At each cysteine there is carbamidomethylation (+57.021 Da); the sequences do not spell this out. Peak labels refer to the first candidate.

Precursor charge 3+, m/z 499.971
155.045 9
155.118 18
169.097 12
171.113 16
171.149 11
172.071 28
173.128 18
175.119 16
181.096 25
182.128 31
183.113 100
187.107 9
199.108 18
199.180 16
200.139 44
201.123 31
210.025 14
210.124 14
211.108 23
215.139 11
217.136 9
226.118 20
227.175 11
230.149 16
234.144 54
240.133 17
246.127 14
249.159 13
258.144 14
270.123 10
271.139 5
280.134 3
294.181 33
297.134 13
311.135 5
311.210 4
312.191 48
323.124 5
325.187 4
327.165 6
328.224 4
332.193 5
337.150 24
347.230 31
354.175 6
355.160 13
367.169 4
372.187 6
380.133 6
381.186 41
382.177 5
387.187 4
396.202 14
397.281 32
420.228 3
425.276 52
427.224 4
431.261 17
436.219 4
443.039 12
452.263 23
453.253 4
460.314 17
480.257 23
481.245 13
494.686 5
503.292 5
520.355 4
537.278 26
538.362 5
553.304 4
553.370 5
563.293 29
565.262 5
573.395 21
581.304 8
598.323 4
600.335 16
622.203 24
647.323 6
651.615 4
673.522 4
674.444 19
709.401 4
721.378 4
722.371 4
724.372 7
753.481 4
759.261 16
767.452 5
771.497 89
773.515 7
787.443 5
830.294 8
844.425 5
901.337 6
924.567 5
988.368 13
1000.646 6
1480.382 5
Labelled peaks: {"a2": 200.139, "b2-H2O": 210.124, "b2-NH3": 211.108, "y2": 234.144, "int(VGN)": 271.139, "int(PTL-H2O)": 294.181, "int(PTL)": 312.191, "int(TLI)": 328.224, "y3": 347.230, "int(GNVT)": 372.187, "b4-H2O": 381.186, "b4-NH3": 382.177, "int(PTLI)": 425.276, "y4": 460.314, "b5-H2O": 480.257, "b5-NH3": 481.245, "int(PTLII)": 538.362, "y5": 573.395, "b6-H2O": 581.304, "y6": 674.444, "b7-H2O": 709.401, "y7-H2O": 753.481, "y7": 771.497, "y9": 1000.646}
Call: QVGNVTKPTLIISK - very high, 99%
Calculated monoisotopic mass: 1496.8926 Da; Explained intensity: 37%; Bonds covered: 7 of 13; Measured neutral mass: 1496.891 Da

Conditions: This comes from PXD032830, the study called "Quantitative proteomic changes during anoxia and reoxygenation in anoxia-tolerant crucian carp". Conditions of this sample: organism: Carassius carassius. The proteins had been digested by trypsin. Measurements were performed with Q Exactive as the instrument.